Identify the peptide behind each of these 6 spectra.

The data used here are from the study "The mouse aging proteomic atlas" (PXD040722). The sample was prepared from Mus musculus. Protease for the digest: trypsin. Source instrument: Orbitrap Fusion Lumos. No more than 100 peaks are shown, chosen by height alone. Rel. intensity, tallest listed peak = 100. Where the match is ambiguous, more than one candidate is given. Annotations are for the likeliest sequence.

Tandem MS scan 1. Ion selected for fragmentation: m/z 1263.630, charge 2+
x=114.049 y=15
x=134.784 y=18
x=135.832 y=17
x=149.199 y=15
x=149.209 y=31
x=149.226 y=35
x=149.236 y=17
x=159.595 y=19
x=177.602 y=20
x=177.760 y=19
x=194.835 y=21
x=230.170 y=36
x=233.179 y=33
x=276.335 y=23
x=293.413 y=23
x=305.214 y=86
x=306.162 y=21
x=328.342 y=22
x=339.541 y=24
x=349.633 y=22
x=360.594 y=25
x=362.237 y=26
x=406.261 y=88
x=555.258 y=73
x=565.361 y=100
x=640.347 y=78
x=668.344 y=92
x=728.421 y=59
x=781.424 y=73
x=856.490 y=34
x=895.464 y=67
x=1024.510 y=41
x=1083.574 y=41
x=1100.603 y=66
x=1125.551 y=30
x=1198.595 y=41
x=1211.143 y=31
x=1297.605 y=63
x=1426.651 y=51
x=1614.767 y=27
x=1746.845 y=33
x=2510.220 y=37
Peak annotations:
305.21	cleaved tag
406.26	b1
555.26	b2
565.36	y2
640.35	a3
668.34	b3
728.42	y3
781.42	b4
856.49	y4
895.46	b5
1024.51	b6
1083.57	y6-NH3
1100.60	y6
1125.55	b7
1297.61	b9
1426.65	b10
1614.77	y11-NH3
Shortlist:
  [+304.2071]-TC[+45.9877]LLNETGDEPFQYK[+304.2071]N	high

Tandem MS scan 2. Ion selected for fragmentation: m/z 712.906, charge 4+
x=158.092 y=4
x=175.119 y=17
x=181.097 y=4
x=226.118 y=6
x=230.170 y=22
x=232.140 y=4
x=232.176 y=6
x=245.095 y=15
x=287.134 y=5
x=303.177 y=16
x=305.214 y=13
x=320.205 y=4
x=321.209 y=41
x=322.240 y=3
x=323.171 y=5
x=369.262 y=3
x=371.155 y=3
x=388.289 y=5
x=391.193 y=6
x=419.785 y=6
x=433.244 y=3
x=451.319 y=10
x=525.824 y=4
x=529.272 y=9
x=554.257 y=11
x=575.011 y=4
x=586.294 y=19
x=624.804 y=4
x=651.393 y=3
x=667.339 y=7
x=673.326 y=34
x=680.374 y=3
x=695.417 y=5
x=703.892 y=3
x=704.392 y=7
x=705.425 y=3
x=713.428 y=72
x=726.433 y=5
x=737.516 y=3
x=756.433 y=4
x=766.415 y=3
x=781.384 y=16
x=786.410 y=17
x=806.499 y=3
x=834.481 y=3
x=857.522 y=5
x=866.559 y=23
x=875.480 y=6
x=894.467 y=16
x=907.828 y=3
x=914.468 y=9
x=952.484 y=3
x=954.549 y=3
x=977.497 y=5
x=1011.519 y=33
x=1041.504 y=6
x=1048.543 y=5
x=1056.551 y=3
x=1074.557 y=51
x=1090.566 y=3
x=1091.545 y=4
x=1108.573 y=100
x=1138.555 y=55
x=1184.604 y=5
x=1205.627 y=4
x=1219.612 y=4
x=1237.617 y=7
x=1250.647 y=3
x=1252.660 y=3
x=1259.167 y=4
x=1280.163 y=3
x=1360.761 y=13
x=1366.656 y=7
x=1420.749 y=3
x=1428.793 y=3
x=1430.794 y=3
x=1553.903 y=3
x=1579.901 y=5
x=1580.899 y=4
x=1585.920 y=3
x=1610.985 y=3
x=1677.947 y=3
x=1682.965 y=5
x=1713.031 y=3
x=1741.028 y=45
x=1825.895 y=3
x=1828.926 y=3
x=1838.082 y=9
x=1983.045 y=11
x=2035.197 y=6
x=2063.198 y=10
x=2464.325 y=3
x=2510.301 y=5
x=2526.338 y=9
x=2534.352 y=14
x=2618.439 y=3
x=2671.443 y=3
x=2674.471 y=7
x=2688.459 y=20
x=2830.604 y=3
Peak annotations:
158.09	y1-NH3
175.12	y1
226.12	internal PQ
232.14	y2
303.18	y3
305.21	cleaved tag
323.17	internal PPQ
369.26	b1²⁺
371.16	internal SGPE
525.82	b4²⁺
529.27	y5
586.29	y6
673.33	y7
737.52	b1
786.41	y8
806.50	b6²⁺
866.56	b2
875.48	internal PSK[+304.2071]EE
914.47	y9
1011.52	y10
1056.55	y17²⁺
1090.57	y11-H2O
1091.55	y11-NH3
1108.57	y11
1219.61	y12-H2O
1237.62	y12
1366.66	y13
1713.03	a7
1741.03	b7
1838.08	b8
1983.05	y16
2035.20	a10
2063.20	b10
2674.47	b17
Shortlist:
  [+304.2071]-K[+304.2071]EPSK[+304.2071]EEPPQLSGPEAGR	very high

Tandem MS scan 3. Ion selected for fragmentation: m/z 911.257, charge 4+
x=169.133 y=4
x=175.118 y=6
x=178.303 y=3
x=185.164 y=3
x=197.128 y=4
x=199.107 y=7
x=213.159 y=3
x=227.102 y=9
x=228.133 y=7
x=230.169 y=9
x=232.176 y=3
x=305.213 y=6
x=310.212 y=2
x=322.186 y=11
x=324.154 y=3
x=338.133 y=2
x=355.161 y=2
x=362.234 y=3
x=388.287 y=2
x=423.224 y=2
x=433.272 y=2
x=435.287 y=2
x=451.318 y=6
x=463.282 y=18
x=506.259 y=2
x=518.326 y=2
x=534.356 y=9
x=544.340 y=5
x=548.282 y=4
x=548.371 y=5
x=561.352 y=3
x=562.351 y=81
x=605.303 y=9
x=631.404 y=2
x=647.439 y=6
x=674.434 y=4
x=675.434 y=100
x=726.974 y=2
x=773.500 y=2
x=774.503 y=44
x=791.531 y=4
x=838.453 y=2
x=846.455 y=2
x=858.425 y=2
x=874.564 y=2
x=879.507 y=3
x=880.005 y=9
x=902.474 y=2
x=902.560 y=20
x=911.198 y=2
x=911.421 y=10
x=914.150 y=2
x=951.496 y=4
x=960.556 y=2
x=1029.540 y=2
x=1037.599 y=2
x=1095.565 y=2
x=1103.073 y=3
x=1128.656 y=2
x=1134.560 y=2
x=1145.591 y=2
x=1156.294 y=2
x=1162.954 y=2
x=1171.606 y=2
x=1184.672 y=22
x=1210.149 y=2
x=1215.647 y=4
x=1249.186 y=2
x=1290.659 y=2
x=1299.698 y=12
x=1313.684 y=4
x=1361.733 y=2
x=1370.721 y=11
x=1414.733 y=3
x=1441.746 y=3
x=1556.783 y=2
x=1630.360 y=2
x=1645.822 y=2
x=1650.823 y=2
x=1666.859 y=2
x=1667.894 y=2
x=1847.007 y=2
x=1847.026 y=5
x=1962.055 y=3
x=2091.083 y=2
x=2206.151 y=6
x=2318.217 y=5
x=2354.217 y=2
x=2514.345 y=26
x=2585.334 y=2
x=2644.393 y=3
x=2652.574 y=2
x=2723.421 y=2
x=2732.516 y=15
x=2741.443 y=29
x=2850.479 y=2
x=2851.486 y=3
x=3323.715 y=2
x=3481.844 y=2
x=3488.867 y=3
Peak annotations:
169.13	internal PV-CO
175.12	y1
185.16	internal VI-CO
197.13	internal PV
199.11	internal PE-CO
213.16	internal VI
227.10	internal PE
228.13	internal VQ
305.21	cleaved tag
310.21	internal PVL
322.19	y2
324.15	internal PEP
355.16	internal QPE
362.23	b1
423.22	internal PEPV
435.29	a2
463.28	b2
534.36	a3
544.34	b3-H2O
548.28	y4
562.35	b3
605.30	y5
647.44	a4
675.43	b4
774.50	b5
874.56	a6
902.56	b6
914.15	y18³⁺
1037.60	y6
1103.07	y13²⁺
1128.66	b8
1184.67	y7
1299.70	y8
1313.68	y17-NH3²⁺
1370.72	y18²⁺
1414.73	y9
1847.03	y10
1962.06	y11
2091.08	y12
2318.22	y14
2514.35	y16
2723.42	y18-NH3
2850.48	y19-H2O
2851.49	y19-H2O+i
Shortlist:
  [+304.2071]-GTVIVQPEPVLNEDK[+304.2071]DDFK[+304.2071]GPEFR	very high

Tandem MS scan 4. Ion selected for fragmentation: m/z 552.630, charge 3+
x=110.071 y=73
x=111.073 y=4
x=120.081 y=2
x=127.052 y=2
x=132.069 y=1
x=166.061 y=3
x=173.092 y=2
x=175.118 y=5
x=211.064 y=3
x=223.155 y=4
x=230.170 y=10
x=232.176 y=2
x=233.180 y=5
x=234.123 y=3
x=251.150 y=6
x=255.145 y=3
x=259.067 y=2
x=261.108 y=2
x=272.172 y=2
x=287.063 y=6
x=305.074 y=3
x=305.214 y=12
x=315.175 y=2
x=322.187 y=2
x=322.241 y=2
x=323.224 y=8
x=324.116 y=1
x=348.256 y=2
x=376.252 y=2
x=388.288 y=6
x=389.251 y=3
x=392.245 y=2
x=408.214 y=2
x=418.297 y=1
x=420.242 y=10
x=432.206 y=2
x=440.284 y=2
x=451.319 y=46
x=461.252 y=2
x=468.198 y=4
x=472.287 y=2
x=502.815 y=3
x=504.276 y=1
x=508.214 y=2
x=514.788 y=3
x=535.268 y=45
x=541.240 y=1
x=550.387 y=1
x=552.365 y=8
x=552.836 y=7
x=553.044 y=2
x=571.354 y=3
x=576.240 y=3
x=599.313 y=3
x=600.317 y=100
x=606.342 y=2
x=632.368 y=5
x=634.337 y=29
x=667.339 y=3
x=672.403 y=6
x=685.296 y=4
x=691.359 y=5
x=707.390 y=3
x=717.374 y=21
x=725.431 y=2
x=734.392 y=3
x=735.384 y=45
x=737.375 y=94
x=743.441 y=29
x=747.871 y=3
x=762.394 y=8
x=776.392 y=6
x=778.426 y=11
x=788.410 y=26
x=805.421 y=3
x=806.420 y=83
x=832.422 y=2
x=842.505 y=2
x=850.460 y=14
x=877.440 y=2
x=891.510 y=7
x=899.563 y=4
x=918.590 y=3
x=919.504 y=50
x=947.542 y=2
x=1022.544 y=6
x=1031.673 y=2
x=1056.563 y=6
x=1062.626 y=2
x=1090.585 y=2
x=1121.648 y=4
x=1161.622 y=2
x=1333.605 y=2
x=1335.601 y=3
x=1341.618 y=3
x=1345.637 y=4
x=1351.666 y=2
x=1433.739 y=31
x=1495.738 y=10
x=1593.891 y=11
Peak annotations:
110.07	imm. H
111.07	imm. H+i
173.09	internal TA
223.16	internal LH-CO
251.15	internal LH
259.07	internal HC[+45.9877]-CO
287.06	internal HC[+45.9877]
305.21	cleaved tag
322.19	internal ALH
392.25	a1
420.24	b1
451.32	y1
461.25	y5²⁺
535.27	b2
600.32	y2
606.34	a3
634.34	b3
707.39	a4
717.37	b4-H2O
735.38	b4
737.38	y3
778.43	a5
788.41	b5-H2O
806.42	b5
850.46	y4
891.51	a6
919.50	b6
1022.54	y6
1056.56	b7
Shortlist:
  [+304.2071]-DDVTALHC[+45.9877]K[+304.2071]	high

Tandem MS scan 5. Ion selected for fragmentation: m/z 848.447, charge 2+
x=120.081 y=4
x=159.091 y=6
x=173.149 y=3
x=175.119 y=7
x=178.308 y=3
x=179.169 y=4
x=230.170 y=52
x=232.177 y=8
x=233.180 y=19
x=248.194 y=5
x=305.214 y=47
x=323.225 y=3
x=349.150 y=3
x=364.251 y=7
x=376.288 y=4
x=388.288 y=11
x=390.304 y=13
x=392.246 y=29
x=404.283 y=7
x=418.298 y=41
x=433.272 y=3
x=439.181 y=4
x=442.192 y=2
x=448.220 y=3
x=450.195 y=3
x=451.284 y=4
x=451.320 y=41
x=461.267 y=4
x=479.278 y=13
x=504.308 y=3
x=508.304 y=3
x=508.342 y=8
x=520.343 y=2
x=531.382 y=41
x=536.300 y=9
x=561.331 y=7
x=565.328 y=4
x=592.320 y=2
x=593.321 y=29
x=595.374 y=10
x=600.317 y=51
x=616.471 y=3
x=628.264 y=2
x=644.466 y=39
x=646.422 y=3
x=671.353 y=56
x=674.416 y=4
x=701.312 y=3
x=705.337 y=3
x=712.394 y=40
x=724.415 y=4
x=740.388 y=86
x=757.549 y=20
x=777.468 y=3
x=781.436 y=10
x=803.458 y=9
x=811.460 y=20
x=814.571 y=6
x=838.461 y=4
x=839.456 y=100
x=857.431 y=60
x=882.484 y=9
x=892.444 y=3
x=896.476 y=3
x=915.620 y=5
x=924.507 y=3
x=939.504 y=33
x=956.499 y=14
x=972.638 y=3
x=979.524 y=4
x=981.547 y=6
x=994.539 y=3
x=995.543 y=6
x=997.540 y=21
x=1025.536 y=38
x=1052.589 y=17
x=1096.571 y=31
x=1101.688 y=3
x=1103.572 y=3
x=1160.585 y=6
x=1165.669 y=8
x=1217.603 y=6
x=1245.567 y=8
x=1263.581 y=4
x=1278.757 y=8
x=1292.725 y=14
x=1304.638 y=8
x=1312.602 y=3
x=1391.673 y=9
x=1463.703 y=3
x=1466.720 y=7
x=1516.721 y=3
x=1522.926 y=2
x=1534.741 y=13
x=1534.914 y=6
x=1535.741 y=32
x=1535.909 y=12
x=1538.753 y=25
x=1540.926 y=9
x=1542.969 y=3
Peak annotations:
120.08	imm. F
159.09	imm. W
305.21	cleaved tag
349.15	internal SGGF
364.25	a1
392.25	b1
451.28	a2
451.32	y1
461.27	b2-H2O
479.28	b2
508.30	a3
536.30	b3
565.33	a4
593.32	b4
600.32	y2
671.35	y3
712.39	a5
740.39	b5
811.46	a6
839.46	b6
857.43	y4
956.50	y5
997.54	a7
1025.54	b7
1096.57	b8
1103.57	y6
1160.59	y7
1217.60	y8
1245.57	b9
1304.64	y9
Shortlist:
  [+304.2071]-SSGGFVWAC[+45.9877]K[+304.2071]	high

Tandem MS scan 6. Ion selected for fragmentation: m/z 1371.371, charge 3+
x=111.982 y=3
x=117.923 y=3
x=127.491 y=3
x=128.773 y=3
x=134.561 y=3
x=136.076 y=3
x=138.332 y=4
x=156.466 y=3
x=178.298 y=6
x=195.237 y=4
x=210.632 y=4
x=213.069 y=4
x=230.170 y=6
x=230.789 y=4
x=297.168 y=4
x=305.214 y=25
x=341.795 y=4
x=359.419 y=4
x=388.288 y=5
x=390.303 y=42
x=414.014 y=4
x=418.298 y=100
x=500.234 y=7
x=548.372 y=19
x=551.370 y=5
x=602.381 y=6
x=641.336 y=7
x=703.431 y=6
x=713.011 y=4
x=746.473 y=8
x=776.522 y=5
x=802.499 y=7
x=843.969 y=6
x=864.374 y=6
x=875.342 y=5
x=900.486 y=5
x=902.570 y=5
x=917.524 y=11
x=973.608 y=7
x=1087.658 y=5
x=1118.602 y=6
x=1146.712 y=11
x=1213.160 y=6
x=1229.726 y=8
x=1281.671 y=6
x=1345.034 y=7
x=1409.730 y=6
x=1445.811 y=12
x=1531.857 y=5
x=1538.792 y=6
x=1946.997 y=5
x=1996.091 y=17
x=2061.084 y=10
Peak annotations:
136.08	imm. Y
305.21	cleaved tag
390.30	a1
418.30	b1
500.23	internal PSTVD
548.37	y2
602.38	b3
703.43	b4
746.47	y4
802.50	b5
902.57	y5
917.52	b6
973.61	y6
1087.66	y7
1118.60	b8
1229.73	y9
1281.67	b9
1409.73	b10
1531.86	y12
1996.09	y17-CH4SO
Shortlist:
  [+304.2071]-IPSTVDSNYQQSSVNQPVNAM[+15.9949]SSQAANARPTPK[+304.2071]	high